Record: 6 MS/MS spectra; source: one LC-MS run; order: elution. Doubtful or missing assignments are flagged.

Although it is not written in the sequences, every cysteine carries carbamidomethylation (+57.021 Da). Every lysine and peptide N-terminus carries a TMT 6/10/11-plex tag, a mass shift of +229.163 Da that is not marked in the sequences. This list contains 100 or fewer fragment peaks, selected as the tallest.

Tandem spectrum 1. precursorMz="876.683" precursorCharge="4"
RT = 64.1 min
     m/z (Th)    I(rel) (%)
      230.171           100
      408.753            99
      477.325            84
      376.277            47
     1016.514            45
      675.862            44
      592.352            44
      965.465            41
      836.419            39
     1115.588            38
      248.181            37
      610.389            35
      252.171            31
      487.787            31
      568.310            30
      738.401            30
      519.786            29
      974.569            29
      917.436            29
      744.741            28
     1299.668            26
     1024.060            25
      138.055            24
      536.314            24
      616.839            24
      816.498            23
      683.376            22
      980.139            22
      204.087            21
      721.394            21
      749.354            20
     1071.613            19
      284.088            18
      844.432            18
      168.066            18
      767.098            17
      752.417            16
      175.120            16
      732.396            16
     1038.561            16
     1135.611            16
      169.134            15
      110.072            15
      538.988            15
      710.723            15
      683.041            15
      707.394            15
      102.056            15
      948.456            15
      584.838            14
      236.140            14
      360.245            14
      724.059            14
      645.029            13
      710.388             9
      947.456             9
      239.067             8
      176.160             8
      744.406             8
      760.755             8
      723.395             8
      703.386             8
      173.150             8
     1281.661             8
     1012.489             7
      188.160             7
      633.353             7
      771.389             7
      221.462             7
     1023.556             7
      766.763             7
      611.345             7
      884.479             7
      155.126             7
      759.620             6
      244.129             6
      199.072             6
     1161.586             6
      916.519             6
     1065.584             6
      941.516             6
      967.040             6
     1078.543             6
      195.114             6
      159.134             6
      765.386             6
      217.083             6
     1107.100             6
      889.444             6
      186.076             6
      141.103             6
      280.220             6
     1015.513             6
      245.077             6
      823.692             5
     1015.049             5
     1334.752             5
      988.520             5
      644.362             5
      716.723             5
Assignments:
ion	m/z
y1	376.28
y2	477.33
y3	592.35
y4	721.39
y5	836.42
y6	965.47
y7	1078.54
b3	816.50
b3(2+)	408.75
y4-H2O	703.39
y6-H2O	947.46
y8-H3PO4	1161.59
b13-H3PO4(2+)	1023.56
immonium E	102.06
intact tag	230.17
Hits: {"KNDGVKESSES(+79.97)TNTT(+79.97)IEDEDTK": 0.20, "KNDGVKESS(+79.97)ESTNTT(+79.97)IEDEDTK": 0.20, "KNDGVKES(+79.97)SESTNTT(+79.97)IEDEDTK": 0.15, "KNDGVKESSEST(+79.97)NTT(+79.97)IEDEDTK": 0.10, "another sequence or form": 0.35}
The peaks do not settle the modification site.
Neutral mass: 3502.703 Da

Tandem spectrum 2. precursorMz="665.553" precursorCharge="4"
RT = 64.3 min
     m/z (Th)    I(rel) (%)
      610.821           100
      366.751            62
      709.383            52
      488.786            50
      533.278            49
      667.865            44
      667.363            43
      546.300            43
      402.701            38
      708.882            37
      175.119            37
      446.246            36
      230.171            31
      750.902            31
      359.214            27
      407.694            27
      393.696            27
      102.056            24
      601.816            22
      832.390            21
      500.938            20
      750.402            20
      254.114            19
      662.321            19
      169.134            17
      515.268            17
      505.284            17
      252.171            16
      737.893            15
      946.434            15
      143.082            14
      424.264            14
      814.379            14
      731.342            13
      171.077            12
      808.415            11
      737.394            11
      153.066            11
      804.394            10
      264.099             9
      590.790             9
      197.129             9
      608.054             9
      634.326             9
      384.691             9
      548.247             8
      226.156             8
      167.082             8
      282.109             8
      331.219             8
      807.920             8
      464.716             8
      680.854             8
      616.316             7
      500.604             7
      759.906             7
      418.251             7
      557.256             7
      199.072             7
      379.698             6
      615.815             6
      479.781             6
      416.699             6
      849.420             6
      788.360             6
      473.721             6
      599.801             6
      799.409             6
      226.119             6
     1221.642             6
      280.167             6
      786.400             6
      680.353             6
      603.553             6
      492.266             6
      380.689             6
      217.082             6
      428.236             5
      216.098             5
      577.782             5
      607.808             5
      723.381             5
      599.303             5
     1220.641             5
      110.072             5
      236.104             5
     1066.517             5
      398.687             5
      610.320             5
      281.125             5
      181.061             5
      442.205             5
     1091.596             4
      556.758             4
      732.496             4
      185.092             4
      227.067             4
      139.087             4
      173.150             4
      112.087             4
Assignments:
ion	m/z
y1	175.12
y4	732.50
y4(2+)	366.75
y5(2+)	424.26
y6(2+)	488.79
y7	1091.60
y7(2+)	546.30
y8	1220.64
y8(2+)	610.82
y9(2+)	667.36
b1	359.21
b2	446.25
b3	533.28
b4	662.32
y6-H2O(2+)	479.78
y8-H2O(2+)	601.82
y10-H3PO4(2+)	708.88
b2-H2O	428.24
b3-H2O	515.27
b5-H3PO4	731.34
b6-H3PO4	832.39
b7-H3PO4	946.43
a1	331.22
a2	418.25
a3	505.28
a4	634.33
int. SE-H2O	199.07
int. TN	216.10
int. SE	217.08
immonium E	102.06
immonium R-NH3	112.09
intact tag	230.17
y9(2+) iso1	667.87
y10-H3PO4(2+) iso1	709.38
y8 iso1	1221.64
Hits: {"ESSES(+79.97)TNTT(+79.97)IEDEDTKVR": 0.60, "ESSEST(+79.97)NTT(+79.97)IEDEDTKVR": 0.25, "ESSES(+79.97)TNT(+79.97)TIEDEDTKVR": 0.10}
The peaks do not settle the modification site.
Neutral mass: 2658.183 Da

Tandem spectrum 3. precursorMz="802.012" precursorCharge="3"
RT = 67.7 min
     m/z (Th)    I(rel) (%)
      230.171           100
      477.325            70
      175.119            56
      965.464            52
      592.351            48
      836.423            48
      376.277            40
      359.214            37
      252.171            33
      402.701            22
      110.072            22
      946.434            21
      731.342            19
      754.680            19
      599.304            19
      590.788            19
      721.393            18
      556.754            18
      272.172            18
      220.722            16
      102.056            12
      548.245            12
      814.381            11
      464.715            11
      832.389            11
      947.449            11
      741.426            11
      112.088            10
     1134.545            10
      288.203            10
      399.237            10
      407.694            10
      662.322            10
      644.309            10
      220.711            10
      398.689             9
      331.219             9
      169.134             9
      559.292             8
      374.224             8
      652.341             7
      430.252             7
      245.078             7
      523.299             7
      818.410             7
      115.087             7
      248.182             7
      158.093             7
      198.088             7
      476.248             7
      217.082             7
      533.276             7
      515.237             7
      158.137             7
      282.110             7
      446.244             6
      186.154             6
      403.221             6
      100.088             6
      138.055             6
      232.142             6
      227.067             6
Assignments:
ion	m/z
y1	376.28
y2	477.33
y3	592.35
y4	721.39
y5	836.42
y6	965.46
b1	359.21
b2	446.24
b3	533.28
b4	662.32
y5-H2O	818.41
y6-H2O	947.45
b4-H2O	644.31
b5-H3PO4	731.34
b6-H3PO4	832.39
b7-H3PO4	946.43
a1	331.22
int. SE	217.08
int. ED-H2O	227.07
int. ED	245.08
immonium E	102.06
intact tag	230.17
Hits: {"ESSES(+79.97)TNT(+79.97)TIEDEDTK": 0.50, "ESSES(+79.97)TNTT(+79.97)IEDEDTK": 0.30, "ESSEST(+79.97)NT(+79.97)TIEDEDTK": 0.10, "ESSEST(+79.97)NTT(+79.97)IEDEDTK": 0.05}
The peaks do not settle the modification site.
Neutral mass: 2403.014 Da

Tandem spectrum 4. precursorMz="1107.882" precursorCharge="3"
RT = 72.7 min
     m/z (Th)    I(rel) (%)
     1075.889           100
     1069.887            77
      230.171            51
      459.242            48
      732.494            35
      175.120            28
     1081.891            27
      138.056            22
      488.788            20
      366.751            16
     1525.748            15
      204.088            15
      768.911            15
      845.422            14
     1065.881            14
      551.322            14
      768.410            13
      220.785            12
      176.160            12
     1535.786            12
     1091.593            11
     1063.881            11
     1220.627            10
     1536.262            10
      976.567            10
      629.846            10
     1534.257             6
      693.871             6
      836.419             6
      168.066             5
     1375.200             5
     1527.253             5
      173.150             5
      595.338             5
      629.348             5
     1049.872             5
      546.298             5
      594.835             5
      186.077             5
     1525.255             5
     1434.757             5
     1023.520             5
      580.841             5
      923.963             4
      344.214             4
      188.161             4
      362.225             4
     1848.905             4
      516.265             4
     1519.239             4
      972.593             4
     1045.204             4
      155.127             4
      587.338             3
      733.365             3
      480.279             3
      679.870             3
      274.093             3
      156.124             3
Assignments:
ion	m/z
y1	175.12
y4	732.49
y4(2+)	366.75
y6	976.57
y6(2+)	488.79
y7	1091.59
y7(2+)	546.30
y8	1220.63
y10	1434.76
y11(2+)	768.41
b1	344.21
b2	459.24
b3	516.27
b5	972.59
b6(2+)	551.32
b7(2+)	594.84
y6-NH3(2+)	480.28
b8-H3PO4(2+)	629.35
b9-H3PO4(2+)	693.87
intact tag	230.17
b7(2+) iso1	595.34
y11(2+) iso1	768.91
Hits: {"NDGVKESS(+79.97)ESTNTTIEDEDTKVR": 0.90, "NDGVKES(+79.97)SESTNTTIEDEDTKVR": 0.10}
The peaks do not settle the modification site.
Mods: phosphorylation on S8
Neutral mass: 3320.624 Da

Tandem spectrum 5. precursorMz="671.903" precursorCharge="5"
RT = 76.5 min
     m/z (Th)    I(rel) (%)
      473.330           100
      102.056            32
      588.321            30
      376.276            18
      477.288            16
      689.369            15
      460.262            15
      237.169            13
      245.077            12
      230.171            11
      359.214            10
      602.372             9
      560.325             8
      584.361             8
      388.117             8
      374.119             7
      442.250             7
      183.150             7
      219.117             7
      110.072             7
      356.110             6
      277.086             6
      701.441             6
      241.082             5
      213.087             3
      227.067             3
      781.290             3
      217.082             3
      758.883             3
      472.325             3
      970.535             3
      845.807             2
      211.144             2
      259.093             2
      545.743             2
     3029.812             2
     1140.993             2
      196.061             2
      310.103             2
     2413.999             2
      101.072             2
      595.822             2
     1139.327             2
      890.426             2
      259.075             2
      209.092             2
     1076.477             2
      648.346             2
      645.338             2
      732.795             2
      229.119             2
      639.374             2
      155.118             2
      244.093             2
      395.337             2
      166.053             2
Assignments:
ion	m/z
y1	376.28
y2	473.33
y2(2+)	237.17
y3	602.37
y4	701.44
b1	359.21
b2	460.26
b3	588.32
b4	689.37
b7	970.54
y3-H2O	584.36
b2-H2O	442.25
b9-H3PO4(2+)	595.82
b17-H3PO4(2+)	1076.48
a3	560.33
int. PL-CO	183.15
int. PL	211.14
int. SE	217.08
int. ED-H2O	227.07
int. VE	229.12
int. EE-H2O	241.08
int. ED	245.08
int. EM(+15.99)-H2O	259.08
int. EE	259.09
int. EM(+15.99)	277.09
int. EED-H2O	356.11
int. EED	374.12
immonium Q	101.07
immonium E	102.06
immonium H	110.07
intact tag	230.17
Hits: {"ETQTPLAT(+79.97)HQSEEDEEDEEM(+15.99)VEPK": 0.80, "ETQTPLATHQS(+79.97)EEDEEDEEM(+15.99)VEPK": 0.15}
The peaks do not settle the modification site.
Neutral mass: 3354.479 Da

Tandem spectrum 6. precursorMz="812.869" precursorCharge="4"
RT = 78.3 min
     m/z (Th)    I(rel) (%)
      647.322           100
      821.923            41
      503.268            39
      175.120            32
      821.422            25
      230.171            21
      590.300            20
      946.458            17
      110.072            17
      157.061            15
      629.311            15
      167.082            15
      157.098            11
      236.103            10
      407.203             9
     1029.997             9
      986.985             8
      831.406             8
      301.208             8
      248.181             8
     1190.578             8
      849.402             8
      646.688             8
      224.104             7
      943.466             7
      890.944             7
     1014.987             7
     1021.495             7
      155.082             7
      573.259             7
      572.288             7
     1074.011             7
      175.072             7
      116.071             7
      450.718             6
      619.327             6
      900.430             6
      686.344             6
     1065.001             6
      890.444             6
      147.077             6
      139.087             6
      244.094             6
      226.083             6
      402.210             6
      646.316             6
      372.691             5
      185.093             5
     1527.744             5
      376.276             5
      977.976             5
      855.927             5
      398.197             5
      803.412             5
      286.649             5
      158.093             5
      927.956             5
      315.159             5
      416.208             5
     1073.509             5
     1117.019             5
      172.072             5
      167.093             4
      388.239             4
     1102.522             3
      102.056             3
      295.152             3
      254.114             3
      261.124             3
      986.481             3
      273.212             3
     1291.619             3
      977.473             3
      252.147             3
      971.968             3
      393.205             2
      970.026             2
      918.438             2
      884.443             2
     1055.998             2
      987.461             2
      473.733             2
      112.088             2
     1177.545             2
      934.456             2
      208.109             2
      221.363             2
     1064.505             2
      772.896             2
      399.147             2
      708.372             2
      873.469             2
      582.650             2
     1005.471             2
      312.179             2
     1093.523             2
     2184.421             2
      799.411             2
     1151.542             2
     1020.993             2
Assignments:
ion	m/z
y1	175.12
y2	312.18
y4	573.26
y5	686.34
y6	849.40
y7	946.46
y7(2+)	473.73
y8	1093.52
y9	1190.58
y10	1291.62
y10(2+)	646.32
y12(2+)	772.90
y13(2+)	821.42
b1	301.21
b2	388.24
b3	503.27
b4	590.30
b5	647.32
b7	831.41
b8	918.44
b9	1005.47
y1-NH3	158.09
y2-NH3	295.15
y12-NH3	1527.74
y14-H3PO4(2+)	855.93
y17-H3PO4(2+)	986.48
y18-H3PO4(2+)	1030.00
y19-H3PO4(2+)	1073.51
y20-H3PO4(2+)	1117.02
b4-H2O	572.29
b5-H2O	629.31
b8-H2O	900.43
b9-H2O	987.46
b22-H3PO4(2+)	1151.54
a1	273.21
a5	619.33
a7	803.41
a8	890.44
a9	977.47
int. SS-CO	147.08
int. GP	155.08
int. SS-H2O	157.06
int. PS-CO	157.10
int. PS-H2O	167.08
int. SS	175.07
int. PS	185.09
int. PY	261.12
int. TCH	399.15
immonium H	110.07
immonium R-NH3	112.09
intact tag	230.17
y13(2+) iso1	821.92
y19-H3PO4(2+) iso1	1074.01
Hits: {"ASDSGPSSSSSSSSS(+79.97)PPRTPFPYITCHR": 0.85, "another sequence or form": 0.15}
Mods: phosphorylation on S15
Neutral mass: 3247.447 Da

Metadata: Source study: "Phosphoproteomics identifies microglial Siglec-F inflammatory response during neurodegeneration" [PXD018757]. Sample origin: Mus musculus. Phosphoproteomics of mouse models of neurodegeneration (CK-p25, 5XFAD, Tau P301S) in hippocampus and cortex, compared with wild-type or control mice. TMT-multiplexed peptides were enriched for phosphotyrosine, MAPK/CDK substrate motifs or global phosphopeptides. Experimental condition: method: TMT labelled, phosphopeptide enrichment, LC-MS/MS. Cleavage enzyme: trypsin. Fragmentation was done with HCD.